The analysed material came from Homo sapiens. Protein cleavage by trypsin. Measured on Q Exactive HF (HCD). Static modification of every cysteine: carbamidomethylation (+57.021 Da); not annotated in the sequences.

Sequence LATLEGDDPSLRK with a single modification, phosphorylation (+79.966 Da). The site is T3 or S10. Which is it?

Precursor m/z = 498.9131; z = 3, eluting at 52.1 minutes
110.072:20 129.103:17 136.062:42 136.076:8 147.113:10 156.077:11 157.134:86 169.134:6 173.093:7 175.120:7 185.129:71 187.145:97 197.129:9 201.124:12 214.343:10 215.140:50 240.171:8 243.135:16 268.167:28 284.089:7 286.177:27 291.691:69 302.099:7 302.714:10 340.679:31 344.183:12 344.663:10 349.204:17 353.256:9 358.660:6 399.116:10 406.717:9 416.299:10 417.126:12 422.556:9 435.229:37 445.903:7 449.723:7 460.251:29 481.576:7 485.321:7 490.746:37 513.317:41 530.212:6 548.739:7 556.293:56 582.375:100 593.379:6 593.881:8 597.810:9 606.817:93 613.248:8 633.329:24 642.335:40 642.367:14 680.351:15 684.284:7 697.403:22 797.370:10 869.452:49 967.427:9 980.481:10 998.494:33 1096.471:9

S10 fits b3+ at 286.177, y5++ at 340.679 and y5+ at 680.351; the alternative, T3, fails to. The modified site is S10, giving LATLEGDDPS(+79.97)LRK.

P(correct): 99%
Interpreted peaks:
y5-H3PO4+ 582.375
int. TL-CO 187.145
y11-H3PO4++ 606.817
a2+ 157.134
b2+ 185.129
y5-H3PO4++ 291.691
y10-H3PO4++ 556.293
int. TL 215.140
y8-H3PO4+ 869.452
y12-H3PO4++ 642.335
y8-H3PO4++ 435.229
y9-H3PO4+ 998.494
y5++ 340.679
b3-H2O+ 268.167
b3+ 286.177
y6-H3PO4+ 697.403
y6-H3PO4++ 349.204
y1-H2O+ 129.103
int. LE 243.135
y5+ 680.351
int. TLE 344.183
int. EGDD 417.126
y1+ 147.113
b8-H2O+ 797.370
y3+ 416.299
y8+ 967.427
y9+ 1096.471
y7-H3PO4++ 406.717
int. TL-H2O 197.129
y4-H3PO4+ 485.321
int. EGD-H2O 284.089
y9++ 548.739
int. EGD 302.099
int. AT 173.093